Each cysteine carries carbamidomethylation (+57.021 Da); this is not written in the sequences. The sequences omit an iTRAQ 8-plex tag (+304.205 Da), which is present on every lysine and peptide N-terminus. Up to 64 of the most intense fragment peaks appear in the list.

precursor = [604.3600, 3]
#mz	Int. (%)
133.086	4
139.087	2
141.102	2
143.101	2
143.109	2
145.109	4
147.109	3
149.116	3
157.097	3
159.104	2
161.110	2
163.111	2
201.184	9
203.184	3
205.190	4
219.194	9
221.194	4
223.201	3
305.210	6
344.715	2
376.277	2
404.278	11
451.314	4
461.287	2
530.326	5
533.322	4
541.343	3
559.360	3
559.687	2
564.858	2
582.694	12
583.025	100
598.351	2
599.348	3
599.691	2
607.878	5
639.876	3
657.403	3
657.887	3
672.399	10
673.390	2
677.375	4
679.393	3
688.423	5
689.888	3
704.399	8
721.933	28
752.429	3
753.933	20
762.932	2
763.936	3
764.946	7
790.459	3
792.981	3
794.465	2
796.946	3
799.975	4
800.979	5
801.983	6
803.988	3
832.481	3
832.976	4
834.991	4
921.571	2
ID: VESGIIRPGM(ox)K
How sure: 0.90
Elemental formula: C65[13C]14H139N21[15N]2O22S
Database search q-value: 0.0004
Source protein: Tr-type G domain-containing protein (PTTT1_LOCUS52612, A0A8J9TNN1)
Location: 269-279
Assigned peaks: y(1) at 451.314 | y(2) at 598.351 | y(4) at 752.429 | y(9)++ at 639.876 | y(10)++ at 704.399 | b(1) at 404.278 | b(2) at 533.322 | b(4) at 677.375 | b(5) at 790.459 | b(7)++ at 530.326 | y(4)-CH4SO at 688.423 | y(9)-CH4SO++ at 607.878 | y(10)-CH4SO++ at 672.399 | p-CH4SO+++ at 583.025 | tag ion at 305.210

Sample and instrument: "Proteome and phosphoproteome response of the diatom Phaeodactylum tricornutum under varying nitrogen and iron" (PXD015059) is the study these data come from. Sampled organism(s): Phaeodactylum tricornutum. Conditions of this sample: material: cells. Digestion was done with trypsin. Run on LTQ Orbitrap Velos.